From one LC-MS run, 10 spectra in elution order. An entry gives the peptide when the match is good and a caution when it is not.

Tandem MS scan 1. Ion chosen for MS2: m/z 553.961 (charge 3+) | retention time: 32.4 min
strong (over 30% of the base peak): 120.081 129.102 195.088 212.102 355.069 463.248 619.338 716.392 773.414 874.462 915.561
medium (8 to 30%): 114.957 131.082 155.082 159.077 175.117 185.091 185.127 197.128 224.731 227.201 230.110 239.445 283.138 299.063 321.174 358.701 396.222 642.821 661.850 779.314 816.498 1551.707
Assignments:
716.392: y8
463.248: y5
212.102: b3-H2O
773.414: y9
619.338: y7
129.102: y1-H2O
874.462: y10
358.701: y8++
396.222: int(PGVAA)
283.138: b4-H2O
159.077: b2
131.082: a2
185.127: int(AL)
155.082: int(GP)
230.110: b3
321.174: y3
Assignment: ASAAALAASATGPGVAASSK via the M+1 peak
P(correct): 0.90
Formula: C69H119N21O26
Cleavages seen: 8 of 19

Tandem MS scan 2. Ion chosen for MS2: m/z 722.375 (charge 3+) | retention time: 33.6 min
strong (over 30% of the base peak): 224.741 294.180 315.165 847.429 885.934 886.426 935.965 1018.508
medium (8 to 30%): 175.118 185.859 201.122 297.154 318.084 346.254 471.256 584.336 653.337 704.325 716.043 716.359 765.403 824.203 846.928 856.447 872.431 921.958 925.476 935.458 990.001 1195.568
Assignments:
886.426: b17++
1018.508: y19++
294.180: y2
315.165: b3
847.429: y15++
935.965: b18++
201.122: int(LS)
471.256: b5
716.359: precursor-NH3+++
990.001: y18++
856.447: b9
584.336: b6
1195.568: y10
297.154: b3-H2O
716.043: precursor-H2O+++
925.476: y17++
Assignment: KGEGVIASNLSAN[Deamidated]RDEEVFK via the M+1 peak
P(correct): 0.65
Competing matches: KGEGVIASNLSANRDEEVFK via the M+2 peak (prob. 0.20)

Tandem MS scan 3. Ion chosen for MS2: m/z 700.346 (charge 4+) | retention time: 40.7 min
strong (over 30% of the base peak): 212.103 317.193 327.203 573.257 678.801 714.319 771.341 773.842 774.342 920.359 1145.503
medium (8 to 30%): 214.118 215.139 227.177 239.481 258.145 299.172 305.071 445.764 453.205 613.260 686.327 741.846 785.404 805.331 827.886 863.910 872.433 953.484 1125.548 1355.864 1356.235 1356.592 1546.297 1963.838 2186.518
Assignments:
678.801: y12++
1145.503: y10
573.257: y10++
771.341: y14++
920.359: y8
317.193: y3
714.319: y13++
212.103: int(PN)
827.886: y15++
785.404: b7
953.484: b9-H2O
1125.548: b11-H2O
258.145: b3
872.433: b8
686.327: b6
1356.592: y12
805.331: y7
299.172: int(GLQ)
Assignment: SGLQYHVSVTALNAPNPKDDEEDAAR via the M+1 peak
P(correct): 0.90
Formula: C118H185N35O44
Cleavages seen: 12 of 25

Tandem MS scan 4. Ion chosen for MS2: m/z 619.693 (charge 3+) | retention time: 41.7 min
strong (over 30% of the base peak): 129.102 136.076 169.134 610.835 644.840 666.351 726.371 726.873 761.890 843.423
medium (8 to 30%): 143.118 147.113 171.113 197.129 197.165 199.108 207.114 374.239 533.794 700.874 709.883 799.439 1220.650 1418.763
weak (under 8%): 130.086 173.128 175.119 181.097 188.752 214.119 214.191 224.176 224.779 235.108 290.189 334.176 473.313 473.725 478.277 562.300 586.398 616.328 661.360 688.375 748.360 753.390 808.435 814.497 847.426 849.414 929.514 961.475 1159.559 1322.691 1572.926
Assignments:
129.102: y1-H2O
610.835: y11++
709.883: y13++
1220.650: y11
799.439: y15-NH3++
700.874: y13-H2O++
1418.763: y13
147.113: y1
374.239: y3
533.794: y9++
929.514: y8
814.497: y7
562.300: y10++
661.360: y12++
586.398: y5
473.313: y4
130.086: y1-NH3
214.191: a2
224.176: b2-H2O
Assignment: KIPVPTPGHDEVLVNIK via the M+1 peak
P(correct): 0.99
Formula: C85H142N22O24
Cleavages seen: 11 of 16

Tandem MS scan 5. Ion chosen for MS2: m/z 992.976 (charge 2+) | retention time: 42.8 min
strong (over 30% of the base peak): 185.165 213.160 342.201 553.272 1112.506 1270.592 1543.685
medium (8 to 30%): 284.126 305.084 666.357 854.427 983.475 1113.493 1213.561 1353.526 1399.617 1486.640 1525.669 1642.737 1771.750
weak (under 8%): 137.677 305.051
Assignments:
1543.685: y14
185.165: a2
1270.592: y11
342.201: b3
213.160: b2
553.272: y4
1112.506: y9
1486.640: y13
1642.737: y15
854.427: y7
983.475: y8
1399.617: y12
1525.669: y14-H2O
1213.561: y10
666.357: y5
Assignment: VIEVGSEGTEESTITNYR via the M+1 peak
P(correct): 0.99
Formula: C83H134N22O34
Cleavages seen: 12 of 17

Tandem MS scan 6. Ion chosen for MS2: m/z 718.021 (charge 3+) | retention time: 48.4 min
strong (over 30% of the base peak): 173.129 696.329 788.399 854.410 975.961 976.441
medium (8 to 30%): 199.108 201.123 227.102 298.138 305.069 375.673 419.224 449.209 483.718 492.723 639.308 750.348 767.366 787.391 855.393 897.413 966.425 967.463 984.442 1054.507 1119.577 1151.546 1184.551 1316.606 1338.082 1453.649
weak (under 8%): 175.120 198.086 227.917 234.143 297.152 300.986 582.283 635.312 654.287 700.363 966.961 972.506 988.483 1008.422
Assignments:
173.129: a2
696.329: y7
854.410: y9
975.961: y19++
375.673: y8-NH3++
227.102: int(PE)
201.123: b2
767.366: y8
199.108: int(PE-CO)
967.463: y19-NH3++
1316.606: y13
639.308: y6
1184.551: b11
419.224: y4
1054.507: y11
750.348: y8-NH3
1453.649: y14
298.138: int(PEA)
966.961: y19-H2O++
582.283: y5
234.143: y2
635.312: int(PEASLH)
Assignment: TVPEASLHDFSISAGGYGQSK via the M+1 peak
P(correct): 0.99
Formula: C94H143N25O33
Cleavages seen: 12 of 20

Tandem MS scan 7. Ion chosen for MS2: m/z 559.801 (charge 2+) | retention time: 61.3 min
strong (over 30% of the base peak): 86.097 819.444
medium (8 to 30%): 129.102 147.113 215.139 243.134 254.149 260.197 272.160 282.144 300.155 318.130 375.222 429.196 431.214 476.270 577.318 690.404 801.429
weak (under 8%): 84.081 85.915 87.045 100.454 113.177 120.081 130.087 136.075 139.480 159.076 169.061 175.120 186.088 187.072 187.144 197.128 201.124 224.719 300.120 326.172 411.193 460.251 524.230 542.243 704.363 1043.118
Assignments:
86.097: imm(L/I)
819.444: y7
260.197: y2
577.318: y5
690.404: y6
300.155: b3
272.160: a3
282.144: b3-H2O
318.130: int(TTD)
215.139: int(TI)
476.270: y4
147.113: y1
243.134: int(IE)
429.196: b4
375.222: y3
801.429: y7-H2O
129.102: y1-H2O
431.214: int(ITTD)
300.120: int(TTD-H2O)
169.061: b2-H2O
84.081: imm(K-NH3)
187.072: b2
130.087: y1-NH3
187.144: int(TI-CO)
159.076: a2
197.128: int(TI-H2O)
411.193: b4-H2O
Assignment: [Formyl]-GTIEITTDLK
P(correct): 0.80
Competing matches: GT[Formyl]IEITTDLK (prob. 0.05)

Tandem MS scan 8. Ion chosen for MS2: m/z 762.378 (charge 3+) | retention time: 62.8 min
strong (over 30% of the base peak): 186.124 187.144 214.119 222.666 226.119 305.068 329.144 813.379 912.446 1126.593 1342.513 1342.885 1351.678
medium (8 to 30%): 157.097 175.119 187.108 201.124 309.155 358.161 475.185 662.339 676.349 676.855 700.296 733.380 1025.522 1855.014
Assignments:
186.124: a2
214.119: b2
1351.678: y12
329.144: b3
912.446: y8
813.379: y7
226.119: int(PQ)
1126.593: y10
1025.522: y9
676.855: y12++ isotope
700.296: y6
358.161: int(DIE)
676.349: y12++
175.119: y1
Assignment: NVDIEFTDPQTLVIS[Formyl]GHSER
P(correct): 0.20
Competing matches: NVDIEFTDPQTLVISGHS[Formyl]ER (prob. 0.20)

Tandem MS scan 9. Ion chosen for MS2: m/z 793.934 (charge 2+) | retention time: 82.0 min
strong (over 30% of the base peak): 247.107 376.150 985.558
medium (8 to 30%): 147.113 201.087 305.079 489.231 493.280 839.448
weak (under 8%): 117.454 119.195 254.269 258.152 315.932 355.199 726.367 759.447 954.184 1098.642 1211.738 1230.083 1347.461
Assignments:
376.150: b3
985.558: y8
247.107: b2
201.087: int(AE)
489.231: b4
493.280: y8++
147.113: y1
726.367: int(PEKIEE)
759.447: y6
1098.642: y9
1211.738: y10
355.199: int(PEK)
Assignment: [Formyl]-FAELLPEKIEEIK
P(correct): 0.80

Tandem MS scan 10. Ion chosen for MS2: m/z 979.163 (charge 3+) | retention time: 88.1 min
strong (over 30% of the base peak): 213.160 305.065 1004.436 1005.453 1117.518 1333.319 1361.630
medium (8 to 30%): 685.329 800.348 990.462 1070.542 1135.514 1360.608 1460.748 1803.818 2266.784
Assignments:
1004.436: y9
1117.518: y10
213.160: b2
685.329: y6
800.348: y7
1460.748: b14
1360.608: y12
Assignment: VIGSVGSDEKLDFIINELGFDGGFNYK via the M+2 peak
P(correct): 0.90
Formula: C134H201N31O43
Cleavages seen: 7 of 26

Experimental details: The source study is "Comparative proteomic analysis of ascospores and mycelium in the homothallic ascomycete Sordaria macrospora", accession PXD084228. The specimen is from Sordaria macrospora. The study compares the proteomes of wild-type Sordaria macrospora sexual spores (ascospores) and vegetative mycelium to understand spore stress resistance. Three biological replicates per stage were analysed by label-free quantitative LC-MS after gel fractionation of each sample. Sample conditions: genotype: wild type; medium: SWG medium. Digestion protease: trypsin. Instrument: Q Exactive HF; fragmentation: HCD.